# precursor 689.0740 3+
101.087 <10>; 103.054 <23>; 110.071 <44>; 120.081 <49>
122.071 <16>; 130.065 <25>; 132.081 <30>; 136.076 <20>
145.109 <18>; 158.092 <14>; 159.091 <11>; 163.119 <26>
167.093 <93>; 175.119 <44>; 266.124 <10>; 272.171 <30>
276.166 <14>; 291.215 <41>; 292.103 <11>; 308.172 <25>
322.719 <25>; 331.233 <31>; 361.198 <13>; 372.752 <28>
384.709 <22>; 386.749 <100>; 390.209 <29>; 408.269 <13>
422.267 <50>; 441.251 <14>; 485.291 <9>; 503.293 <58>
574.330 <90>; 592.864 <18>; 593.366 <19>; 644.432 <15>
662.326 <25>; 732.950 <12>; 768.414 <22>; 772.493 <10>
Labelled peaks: y1 +R 175.12, y4 +GSA 390.21, y5 +L 503.29, y6 +A 574.33, y7 +H(+57.02) 768.41, y7++ 384.71, y8++ +L 441.25, b3 +(+144.10)-K(+144.10)LN 644.43, b3++ 322.72, b4 +Q 772.49, b4++ 386.75, b5++ +A 422.27, b8++ +LLD 592.86, y1-NH3 158.09, internal H(+57.02)A 266.12, internal LH(+57.02) 308.17, immonium H 110.07, intact tag 145.11, b8++ isotope 593.37
Top candidate: (+144.10)-K(+144.10)LNQALLDLH(+57.02)ALGSAR (good, 90%)
Elemental formula: C85[13C]6H157N27[15N]2O25 | Calculated monoisotopic mass: 2064.2047 Da | Mass error: -2.2 ppm | Explained intensity: 54% | Bonds covered: 9 of 15 | Protein: Ferritin light chain (FTL, P02792) | Taxon: Homo sapiens | Order not shown by the fragments: K1-N3, L6-D8, G13-A15

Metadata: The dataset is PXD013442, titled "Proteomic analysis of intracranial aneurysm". Origin (species): Homo sapiens. Sample details: material: brain vessel tissue; groups in itraq mix: control and three intracranial aneurysm subgroups (pooled). The peptides come from proteins digested with trypsin. Measured on LTQ Orbitrap (HCD).